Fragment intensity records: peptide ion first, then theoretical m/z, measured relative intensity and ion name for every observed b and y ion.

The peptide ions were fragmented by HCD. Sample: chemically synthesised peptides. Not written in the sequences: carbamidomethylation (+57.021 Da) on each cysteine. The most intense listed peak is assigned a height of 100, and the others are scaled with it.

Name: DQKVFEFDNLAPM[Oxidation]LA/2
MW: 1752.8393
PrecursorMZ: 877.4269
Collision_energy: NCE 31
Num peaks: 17
203.139 4 y_2
244.093 4 b_2
350.174 8 y_3
372.188 3 b_3
447.227 100 y_4
471.256 10 b_4
518.264 9 y_5
562.256 2 b_9^2
618.325 5 b_5
618.798 2 b_10^2
654.317 1 b_11^2
747.367 5 b_6
894.436 3 b_7
1009.463 2 b_8
1123.505 3 b_9
1236.589 3 b_10
1307.627 14 b_11

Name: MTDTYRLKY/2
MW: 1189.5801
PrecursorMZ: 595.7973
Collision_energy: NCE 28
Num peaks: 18
182.081 16 y_1
233.095 38 b_2
310.176 11 y_2
348.122 10 b_3
422.240 7 y_6^2
423.260 3 y_3
449.170 6 b_4
479.753 15 y_7^2
505.260 20 b_8^2
530.277 42 y_8^2
579.361 10 y_4
742.425 23 y_5
768.334 12 b_6
843.472 39 y_6
881.419 15 b_7
958.499 100 y_7
1009.514 13 b_8
1059.547 63 y_8

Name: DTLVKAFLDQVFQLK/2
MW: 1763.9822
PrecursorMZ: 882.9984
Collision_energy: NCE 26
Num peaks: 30
147.113 11 y_1
217.082 11 b_2
260.197 22 y_2
330.166 78 b_3
388.255 17 y_3
429.234 50 b_4
535.324 28 y_4
557.329 6 b_5
566.306 6 b_10^2
615.840 11 b_11^2
628.366 39 b_6
634.392 11 y_5
668.885 61 y_11^2
718.419 28 y_12^2
762.451 28 y_6
774.961 11 y_13^2
775.435 22 b_7
825.485 28 y_14^2
877.478 28 y_7
888.519 17 b_8
990.562 33 y_8
1003.546 17 b_9
1131.604 11 b_10
1137.630 67 y_9
1208.667 100 y_10
1230.673 17 b_11
1336.762 61 y_11
1377.741 6 b_12
1435.831 6 y_12
1505.800 11 b_13

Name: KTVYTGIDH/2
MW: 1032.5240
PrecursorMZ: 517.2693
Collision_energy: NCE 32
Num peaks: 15
156.077 100 y_1
230.150 16 b_2
271.104 88 y_2
329.218 10 b_3
384.188 10 y_3
441.209 42 y_4
492.282 7 b_4
542.257 66 y_5
593.329 4 b_5
650.351 6 b_6
705.320 87 y_6
763.435 6 b_7
804.389 75 y_7
878.462 25 b_8
905.436 81 y_8

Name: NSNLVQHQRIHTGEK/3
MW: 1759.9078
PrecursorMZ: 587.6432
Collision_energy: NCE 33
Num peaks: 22
147.113 17 y_1
202.082 46 b_2
276.155 4 y_2
316.125 20 b_3
333.177 13 y_3
429.209 9 b_4
434.225 23 y_4
484.767 8 y_8^2
553.297 56 y_9^2
571.283 8 y_5
617.326 57 y_10^2
666.860 100 y_11^2
684.367 6 y_6
723.402 71 y_12^2
780.424 82 y_13^2
807.908 8 b_14^2
823.940 35 y_14^2
840.469 4 y_7
968.527 9 y_8
1077.555 8 b_9
1105.586 11 y_9
1233.645 7 y_10